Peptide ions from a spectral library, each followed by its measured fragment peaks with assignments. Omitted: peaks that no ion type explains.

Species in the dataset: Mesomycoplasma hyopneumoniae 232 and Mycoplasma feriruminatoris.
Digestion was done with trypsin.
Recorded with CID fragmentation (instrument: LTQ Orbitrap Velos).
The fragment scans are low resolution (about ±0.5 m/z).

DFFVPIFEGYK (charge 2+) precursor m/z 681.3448
#1 235.04  8 <a2>
#2 263.04  9 <b2>
#3 410.10  37 <b3>
#4 411.11  11 <b3 isotope>
#5 427.46  4 <y7++>
#6 481.22  4 <a4>
#7 491.24  1 <b4-H2O>
#8 509.22  24 <b4>
#9 510.23  8 <b4 isotope>
#10 853.45  100 <y7>
#11 854.43  68 <y7 isotope>
#12 952.54  11 <y8>
#13 953.52  8 <y8 isotope>
#14 1099.59  10 <y9>
#15 1100.57  8 <y9 isotope>
How sure: secure, 99%